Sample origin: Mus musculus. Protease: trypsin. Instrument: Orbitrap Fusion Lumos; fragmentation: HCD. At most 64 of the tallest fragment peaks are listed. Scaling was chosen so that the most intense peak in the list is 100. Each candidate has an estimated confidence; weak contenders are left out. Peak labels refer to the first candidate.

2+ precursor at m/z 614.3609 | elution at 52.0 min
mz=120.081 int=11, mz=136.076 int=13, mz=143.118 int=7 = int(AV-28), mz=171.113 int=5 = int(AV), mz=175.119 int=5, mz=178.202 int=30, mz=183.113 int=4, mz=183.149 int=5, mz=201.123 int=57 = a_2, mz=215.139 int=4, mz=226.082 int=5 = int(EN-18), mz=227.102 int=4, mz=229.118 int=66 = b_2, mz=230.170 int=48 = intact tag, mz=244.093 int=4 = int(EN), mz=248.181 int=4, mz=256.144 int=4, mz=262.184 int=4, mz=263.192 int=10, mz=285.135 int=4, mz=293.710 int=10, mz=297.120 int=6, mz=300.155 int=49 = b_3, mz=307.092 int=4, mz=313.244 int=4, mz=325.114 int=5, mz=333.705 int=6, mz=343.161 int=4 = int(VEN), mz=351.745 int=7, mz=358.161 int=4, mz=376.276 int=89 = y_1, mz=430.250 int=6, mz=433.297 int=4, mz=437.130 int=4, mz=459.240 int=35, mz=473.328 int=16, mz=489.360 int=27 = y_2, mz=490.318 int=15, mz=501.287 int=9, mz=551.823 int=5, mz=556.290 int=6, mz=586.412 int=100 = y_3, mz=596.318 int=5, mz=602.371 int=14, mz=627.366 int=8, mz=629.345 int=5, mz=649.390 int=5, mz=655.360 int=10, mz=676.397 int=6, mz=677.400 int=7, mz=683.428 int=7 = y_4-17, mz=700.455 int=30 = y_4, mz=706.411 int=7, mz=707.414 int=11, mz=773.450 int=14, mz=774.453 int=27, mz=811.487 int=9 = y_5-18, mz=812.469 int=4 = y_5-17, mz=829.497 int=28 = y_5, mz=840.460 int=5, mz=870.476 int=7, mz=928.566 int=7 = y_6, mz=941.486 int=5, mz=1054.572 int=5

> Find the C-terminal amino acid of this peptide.
It is lysine (K).

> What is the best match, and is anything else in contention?
DLAVENPIK(tmt), almost certain

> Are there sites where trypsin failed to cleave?
None.

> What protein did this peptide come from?
Mitochondrial chaperone BCS1 (Bcs1l, Q9CZP5), residues 292 to 300.